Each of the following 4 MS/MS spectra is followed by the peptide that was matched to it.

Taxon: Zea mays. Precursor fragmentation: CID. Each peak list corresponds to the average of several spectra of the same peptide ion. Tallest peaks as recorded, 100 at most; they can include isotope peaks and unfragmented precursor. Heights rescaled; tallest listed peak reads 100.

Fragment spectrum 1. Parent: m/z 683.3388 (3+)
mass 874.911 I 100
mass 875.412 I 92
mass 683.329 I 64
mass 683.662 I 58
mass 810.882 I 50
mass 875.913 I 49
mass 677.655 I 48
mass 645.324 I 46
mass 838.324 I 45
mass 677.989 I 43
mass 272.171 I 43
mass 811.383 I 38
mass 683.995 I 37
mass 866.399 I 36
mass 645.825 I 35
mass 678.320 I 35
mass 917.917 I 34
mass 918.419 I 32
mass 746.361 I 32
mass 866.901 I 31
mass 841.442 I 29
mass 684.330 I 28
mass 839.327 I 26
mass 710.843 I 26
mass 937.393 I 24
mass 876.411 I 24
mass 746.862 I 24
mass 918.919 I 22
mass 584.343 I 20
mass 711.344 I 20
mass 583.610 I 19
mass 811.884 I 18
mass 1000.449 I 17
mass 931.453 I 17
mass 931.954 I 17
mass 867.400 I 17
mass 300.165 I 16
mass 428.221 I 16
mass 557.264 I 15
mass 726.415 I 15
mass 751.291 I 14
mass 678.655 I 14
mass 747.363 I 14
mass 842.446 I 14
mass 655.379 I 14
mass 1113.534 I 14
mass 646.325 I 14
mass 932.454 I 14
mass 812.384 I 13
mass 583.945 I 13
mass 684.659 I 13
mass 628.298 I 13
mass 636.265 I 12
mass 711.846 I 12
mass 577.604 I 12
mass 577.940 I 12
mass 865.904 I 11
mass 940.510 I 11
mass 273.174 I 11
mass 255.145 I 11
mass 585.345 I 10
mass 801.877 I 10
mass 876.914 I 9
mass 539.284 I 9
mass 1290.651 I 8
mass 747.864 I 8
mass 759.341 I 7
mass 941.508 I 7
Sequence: WIQEAMPDHVDAAGGPVVR - almost certain
Peaks accounted for: 584.343 = y6 | 655.379 = y7 | 726.415 = y8 | 841.442 = y9 | 940.510 = y10 | 539.284 = y11++ | 645.324 = y13++ | 710.843 = y14++ | 746.361 = y15++ | 810.882 = y16++ | 874.911 = y17++ | 583.610 = y17+++ | 931.453 = y18++ | 300.165 = b2 | 428.221 = b3 | 557.264 = b4 | 628.298 = b5 | 759.341 = b6 | 801.877 = y16-H2O++ | 865.904 = y17-H2O++ | 866.399 = y17-NH3++ | 272.171 = a2 | 677.655 = p-NH3+++ | 683.329 = p+++ | 273.174 = a2 M+1 | 583.945 = y17+++ M+1 | 585.345 = y6 M+1 | 645.825 = y13++ M+1 | 646.325 = y13++ M+2 | 677.989 = p-NH3+++ M+1 | 678.320 = p-NH3+++ M+2 | 678.655 = p-NH3+++ M+3 | 683.662 = p+++ M+1 | 683.995 = p+++ M+2 | 684.330 = p+++ M+3 | 711.344 = y14++ M+1 | 711.846 = y14++ M+2 | 746.862 = y15++ M+1 | 747.363 = y15++ M+2 | 747.864 = y15++ M+3 | 811.383 = y16++ M+1 | 811.884 = y16++ M+2 | 812.384 = y16++ M+3 | 842.446 = y9 M+1 | 866.901 = y17-NH3++ M+1 | 867.400 = y17-NH3++ M+2 | 875.412 = y17++ M+1 | 875.913 = y17++ M+2 | 876.411 = y17++ M+3 | 931.954 = y18++ M+1 | 932.454 = y18++ M+2 | 941.508 = y10 M+1

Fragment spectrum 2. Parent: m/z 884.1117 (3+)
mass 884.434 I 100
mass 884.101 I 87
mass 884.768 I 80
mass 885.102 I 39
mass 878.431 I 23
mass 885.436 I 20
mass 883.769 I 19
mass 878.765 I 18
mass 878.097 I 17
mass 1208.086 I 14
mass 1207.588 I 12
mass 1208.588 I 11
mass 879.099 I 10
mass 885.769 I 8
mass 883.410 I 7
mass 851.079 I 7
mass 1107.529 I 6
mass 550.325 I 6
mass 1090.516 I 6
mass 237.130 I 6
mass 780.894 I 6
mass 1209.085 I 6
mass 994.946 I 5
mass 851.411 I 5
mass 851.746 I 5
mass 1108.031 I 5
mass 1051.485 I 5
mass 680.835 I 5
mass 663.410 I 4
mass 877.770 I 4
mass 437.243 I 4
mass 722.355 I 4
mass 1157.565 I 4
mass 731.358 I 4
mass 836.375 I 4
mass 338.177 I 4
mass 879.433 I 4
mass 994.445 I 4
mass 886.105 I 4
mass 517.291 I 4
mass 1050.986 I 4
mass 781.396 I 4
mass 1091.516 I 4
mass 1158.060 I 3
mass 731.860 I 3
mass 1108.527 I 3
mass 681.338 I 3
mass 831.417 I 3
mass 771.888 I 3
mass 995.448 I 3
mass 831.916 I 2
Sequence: VHTVLISTQHDETVTN[Deamidated]DEIAADLK - highly likely
Peaks accounted for: 517.291 = y5 | 1090.516 = y10 | 836.375 = y15++ | 994.445 = y18++ | 1050.986 = y19++ | 1107.529 = y20++ | 1207.588 = y22++ | 851.079 = y23+++ | 237.130 = b2 | 338.177 = b3 | 437.243 = b4 | 550.325 = b5 | 663.410 = b6 | 680.835 = b12++ | 731.358 = b13++ | 780.894 = b14++ | 831.417 = b15++ | 722.355 = b13-H2O++ | 771.888 = b14-H2O++ | 878.097 = p-H2O+++ | 884.101 = p+++ | 681.338 = b12++ M+1 | 731.860 = b13++ M+1 | 781.396 = b14++ M+1 | 831.916 = b15++ M+1 | 851.411 = y23+++ M+1 | 851.746 = y23+++ M+2 | 878.431 = p-H2O+++ M+1 | 878.765 = p-H2O+++ M+2 | 879.099 = p-H2O+++ M+3 | 884.434 = p+++ M+1 | 884.768 = p+++ M+2 | 885.102 = p+++ M+3 | 994.946 = y18++ M+1 | 995.448 = y18++ M+2 | 1051.485 = y19++ M+1 | 1091.516 = y10 M+1 | 1108.031 = y20++ M+1 | 1108.527 = y20++ M+2 | 1208.086 = y22++ M+1 | 1208.588 = y22++ M+2 | 1209.085 = y22++ M+3

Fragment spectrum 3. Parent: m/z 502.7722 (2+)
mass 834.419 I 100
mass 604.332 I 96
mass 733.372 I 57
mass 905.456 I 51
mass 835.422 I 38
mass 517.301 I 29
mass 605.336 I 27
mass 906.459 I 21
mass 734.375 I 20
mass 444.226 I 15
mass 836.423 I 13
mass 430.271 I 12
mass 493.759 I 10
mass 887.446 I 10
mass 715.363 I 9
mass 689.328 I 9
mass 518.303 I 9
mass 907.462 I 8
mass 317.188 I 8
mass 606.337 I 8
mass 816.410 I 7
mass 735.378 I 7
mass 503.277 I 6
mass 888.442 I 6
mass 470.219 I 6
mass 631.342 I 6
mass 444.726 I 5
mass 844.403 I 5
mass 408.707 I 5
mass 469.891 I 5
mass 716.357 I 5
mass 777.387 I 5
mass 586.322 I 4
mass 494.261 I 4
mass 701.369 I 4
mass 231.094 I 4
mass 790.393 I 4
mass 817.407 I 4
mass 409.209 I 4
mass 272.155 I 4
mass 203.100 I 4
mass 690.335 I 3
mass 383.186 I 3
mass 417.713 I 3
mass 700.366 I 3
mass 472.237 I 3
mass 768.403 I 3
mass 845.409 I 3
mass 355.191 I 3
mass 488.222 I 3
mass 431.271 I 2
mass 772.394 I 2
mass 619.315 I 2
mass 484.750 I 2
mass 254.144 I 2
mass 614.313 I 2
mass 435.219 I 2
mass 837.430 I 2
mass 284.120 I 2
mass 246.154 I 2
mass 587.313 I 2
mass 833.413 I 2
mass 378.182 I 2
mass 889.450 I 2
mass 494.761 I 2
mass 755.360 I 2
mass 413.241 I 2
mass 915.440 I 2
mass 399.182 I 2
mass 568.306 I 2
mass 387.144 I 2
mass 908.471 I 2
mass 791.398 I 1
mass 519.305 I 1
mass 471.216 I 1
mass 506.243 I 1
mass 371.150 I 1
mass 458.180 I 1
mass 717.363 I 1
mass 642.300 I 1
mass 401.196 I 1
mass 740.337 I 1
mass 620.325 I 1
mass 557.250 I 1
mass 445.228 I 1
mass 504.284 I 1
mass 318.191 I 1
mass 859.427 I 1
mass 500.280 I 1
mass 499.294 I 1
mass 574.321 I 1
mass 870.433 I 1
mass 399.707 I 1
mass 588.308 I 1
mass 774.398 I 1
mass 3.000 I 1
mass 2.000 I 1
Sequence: VATESSLAAR - almost certain
Peaks accounted for: 246.154 = y2 | 317.188 = y3 | 430.271 = y4 | 517.301 = y5 | 604.332 = y6 | 733.372 = y7 | 834.419 = y8 | 417.713 = y8++ | 905.456 = y9 | 272.155 = b3 | 401.196 = b4 | 413.241 = y4-NH3 | 499.294 = y5-H2O | 500.280 = y5-NH3 | 586.322 = y6-H2O | 715.363 = y7-H2O | 816.410 = y8-H2O | 408.707 = y8-H2O++ | 887.446 = y9-H2O | 444.226 = y9-H2O++ | 254.144 = b3-H2O | 383.186 = b4-H2O | 470.219 = b5-H2O | 557.250 = b6-H2O | 493.759 = p-H2O++ | 203.100 = internal-TE-CO | 231.094 = internal-TE | 318.191 = y3 M+1 | 409.209 = y8-H2O++ M+1 | 431.271 = y4 M+1 | 444.726 = y9-H2O++ M+1 | 445.228 = y9-H2O++ M+2 | 471.216 = b5-H2O M+1 | 494.261 = p-H2O++ M+1 | 494.761 = p-H2O++ M+2 | 518.303 = y5 M+1 | 519.305 = y5 M+2 | 605.336 = y6 M+1 | 606.337 = y6 M+2 | 716.357 = y7-H2O M+1 | 717.363 = y7-H2O M+2 | 734.375 = y7 M+1 | 735.378 = y7 M+2 | 817.407 = y8-H2O M+1 | 835.422 = y8 M+1 | 836.423 = y8 M+2 | 837.430 = y8 M+3 | 888.442 = y9-H2O M+1 | 889.450 = y9-H2O M+2 | 906.459 = y9 M+1 | 907.462 = y9 M+2 | 908.471 = y9 M+3

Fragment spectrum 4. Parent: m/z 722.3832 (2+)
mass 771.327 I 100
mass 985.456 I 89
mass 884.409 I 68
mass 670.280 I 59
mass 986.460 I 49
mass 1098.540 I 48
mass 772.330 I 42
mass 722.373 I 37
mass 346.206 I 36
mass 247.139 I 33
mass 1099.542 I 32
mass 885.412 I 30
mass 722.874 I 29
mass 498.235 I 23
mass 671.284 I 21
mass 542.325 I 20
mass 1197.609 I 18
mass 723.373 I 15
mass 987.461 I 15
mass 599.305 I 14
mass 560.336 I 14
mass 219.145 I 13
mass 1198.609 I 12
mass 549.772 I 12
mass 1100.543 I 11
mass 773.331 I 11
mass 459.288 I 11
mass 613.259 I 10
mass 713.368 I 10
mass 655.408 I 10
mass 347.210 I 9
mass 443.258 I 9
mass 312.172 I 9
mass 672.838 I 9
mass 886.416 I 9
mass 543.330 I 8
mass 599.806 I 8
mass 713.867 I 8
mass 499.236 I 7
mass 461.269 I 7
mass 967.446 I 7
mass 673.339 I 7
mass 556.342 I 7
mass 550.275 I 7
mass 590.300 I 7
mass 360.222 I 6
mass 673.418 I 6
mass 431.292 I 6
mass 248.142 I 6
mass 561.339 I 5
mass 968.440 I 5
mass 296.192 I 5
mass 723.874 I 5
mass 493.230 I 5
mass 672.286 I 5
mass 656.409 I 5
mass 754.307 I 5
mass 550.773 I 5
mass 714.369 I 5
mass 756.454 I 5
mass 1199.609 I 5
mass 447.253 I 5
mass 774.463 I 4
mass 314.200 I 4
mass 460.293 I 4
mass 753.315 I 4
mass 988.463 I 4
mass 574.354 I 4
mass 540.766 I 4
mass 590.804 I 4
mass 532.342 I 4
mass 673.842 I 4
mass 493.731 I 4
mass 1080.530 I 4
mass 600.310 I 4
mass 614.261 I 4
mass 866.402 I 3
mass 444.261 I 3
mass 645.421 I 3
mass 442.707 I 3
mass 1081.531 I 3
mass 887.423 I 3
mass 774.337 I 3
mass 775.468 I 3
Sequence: VFVLTLTGDGEHR - almost certain
Peaks accounted for: 312.172 = y2 | 498.235 = y4 | 613.259 = y5 | 670.280 = y6 | 771.327 = y7 | 884.409 = y8 | 442.707 = y8++ | 985.456 = y9 | 493.230 = y9++ | 1098.540 = y10 | 549.772 = y10++ | 1197.609 = y11 | 599.305 = y11++ | 672.838 = y12++ | 247.139 = b2 | 346.206 = b3 | 459.288 = b4 | 560.336 = b5 | 673.418 = b6 | 774.463 = b7 | 753.315 = y7-H2O | 866.402 = y8-H2O | 967.446 = y9-H2O | 1080.530 = y10-H2O | 540.766 = y10-H2O++ | 590.300 = y11-H2O++ | 542.325 = b5-H2O | 655.408 = b6-H2O | 756.454 = b7-H2O | 219.145 = a2 | 431.292 = a4 | 532.342 = a5 | 645.421 = a6 | 713.368 = p-H2O++ | 722.373 = p++ | 296.192 = internal-VLT-H2O | 314.200 = internal-VLT | 360.222 = internal-FVL | 461.269 = internal-FVLT | 248.142 = b2 M+1 | 347.210 = b3 M+1 | 460.293 = b4 M+1 | 493.731 = y9++ M+1 | 499.236 = y4 M+1 | 543.330 = b5-H2O M+1 | 550.275 = y10++ M+1 | 550.773 = y10++ M+2 | 561.339 = b5 M+1 | 590.804 = y11-H2O++ M+1 | 599.806 = y11++ M+1 | 600.310 = y11++ M+2 | 614.261 = y5 M+1 | 656.409 = b6-H2O M+1 | 671.284 = y6 M+1 | 672.286 = y6 M+2 | 673.339 = y12++ M+1 | 673.842 = y12++ M+2 | 713.867 = p-H2O++ M+1 | 714.369 = p-H2O++ M+2 | 722.874 = p++ M+1 | 723.373 = p++ M+2 | 723.874 = p++ M+3 | 772.330 = y7 M+1 | 773.331 = y7 M+2 | 774.337 = y7 M+3 | 775.468 = b7 M+1 | 885.412 = y8 M+1 | 886.416 = y8 M+2 | 887.423 = y8 M+3 | 968.440 = y9-H2O M+1 | 986.460 = y9 M+1 | 987.461 = y9 M+2 | 988.463 = y9 M+3 | 1081.531 = y10-H2O M+1 | 1099.542 = y10 M+1 | 1100.543 = y10 M+2 | 1198.609 = y11 M+1 | 1199.609 = y11 M+2